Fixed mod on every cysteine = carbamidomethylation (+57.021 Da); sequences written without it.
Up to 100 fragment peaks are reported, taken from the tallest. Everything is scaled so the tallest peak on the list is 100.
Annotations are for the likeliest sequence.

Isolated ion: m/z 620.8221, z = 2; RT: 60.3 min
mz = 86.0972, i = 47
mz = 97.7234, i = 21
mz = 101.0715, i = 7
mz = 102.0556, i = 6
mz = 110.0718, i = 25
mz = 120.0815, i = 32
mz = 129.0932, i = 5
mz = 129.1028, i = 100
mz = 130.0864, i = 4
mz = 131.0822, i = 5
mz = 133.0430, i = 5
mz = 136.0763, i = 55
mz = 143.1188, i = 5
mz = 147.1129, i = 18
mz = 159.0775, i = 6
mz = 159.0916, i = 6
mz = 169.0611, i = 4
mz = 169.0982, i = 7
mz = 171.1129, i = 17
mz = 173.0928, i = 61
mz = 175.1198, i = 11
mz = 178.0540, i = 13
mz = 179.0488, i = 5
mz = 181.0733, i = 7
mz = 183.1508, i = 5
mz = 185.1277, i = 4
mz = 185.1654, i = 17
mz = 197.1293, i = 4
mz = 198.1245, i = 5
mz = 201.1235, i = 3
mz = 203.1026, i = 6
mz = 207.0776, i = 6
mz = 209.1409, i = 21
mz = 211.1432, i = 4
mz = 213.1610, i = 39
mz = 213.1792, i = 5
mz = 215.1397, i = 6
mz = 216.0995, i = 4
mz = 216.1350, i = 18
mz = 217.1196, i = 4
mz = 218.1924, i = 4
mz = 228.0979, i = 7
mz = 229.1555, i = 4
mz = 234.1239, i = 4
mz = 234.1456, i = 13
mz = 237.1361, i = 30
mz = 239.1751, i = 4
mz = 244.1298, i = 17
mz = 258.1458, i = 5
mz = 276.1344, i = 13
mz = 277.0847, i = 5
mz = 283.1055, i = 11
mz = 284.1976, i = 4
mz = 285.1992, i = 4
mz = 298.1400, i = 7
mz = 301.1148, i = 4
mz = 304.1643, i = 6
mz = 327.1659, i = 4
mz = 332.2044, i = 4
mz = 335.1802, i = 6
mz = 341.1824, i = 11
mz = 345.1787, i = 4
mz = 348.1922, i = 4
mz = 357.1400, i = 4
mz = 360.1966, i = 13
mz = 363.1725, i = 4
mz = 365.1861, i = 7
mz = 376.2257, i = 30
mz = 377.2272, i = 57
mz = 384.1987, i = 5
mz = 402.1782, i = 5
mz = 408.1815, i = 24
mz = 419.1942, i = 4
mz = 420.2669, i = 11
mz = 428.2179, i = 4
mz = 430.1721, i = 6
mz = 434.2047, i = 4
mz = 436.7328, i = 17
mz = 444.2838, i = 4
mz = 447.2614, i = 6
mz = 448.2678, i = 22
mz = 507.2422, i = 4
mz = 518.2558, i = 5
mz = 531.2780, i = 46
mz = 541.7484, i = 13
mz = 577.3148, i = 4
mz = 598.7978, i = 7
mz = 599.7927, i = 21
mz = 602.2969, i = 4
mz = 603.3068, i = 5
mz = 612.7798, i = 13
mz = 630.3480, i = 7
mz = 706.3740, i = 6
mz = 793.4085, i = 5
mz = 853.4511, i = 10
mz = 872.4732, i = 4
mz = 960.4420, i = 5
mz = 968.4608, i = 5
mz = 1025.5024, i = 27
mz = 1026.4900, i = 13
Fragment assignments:
| m/z | ion |
|---|---|
| 147.11 | y1 +K |
| 234.15 | y2 +S |
| 365.19 | y3 +M |
| 304.16 | y5++ +EI |
| 706.37 | y6 +V |
| 853.45 | y7 +F |
| 1025.50 | y9 +GD |
| 216.14 | b2 +SK |
| 129.10 | y1-H2O |
| 130.09 | y1-NH3 |
| 217.12 | y2-NH3 |
| 345.18 | y6-NH3++ |
| 198.12 | b2-H2O |
| 86.10 | L/I immonium |
| 102.06 | E immonium |
| 120.08 | F immonium |
Call: SKGDFVEIMSK
Chance of being right: 99%
PTMs: none | Theoretical neutral mass: 1239.6169 Da | Precursor mass error: +10.2 ppm | Backbone bonds with an ion: 7 of 10 | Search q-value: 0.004 | Species: Nematostella vectensis | Measured neutral mass: 1239.630 Da | Residues the ladder does not order: S1-K2, G3-D4, E7-I8

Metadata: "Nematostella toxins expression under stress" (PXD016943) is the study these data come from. Source species: Nematostella vectensis. Experimental condition: material: whole polyps (3 females pooled); strain: North Carolina population; treatment: control (20 °C, normal conditions). The protease here was trypsin. Mass spectrometer: Q Exactive. Fragmentation method: HCD.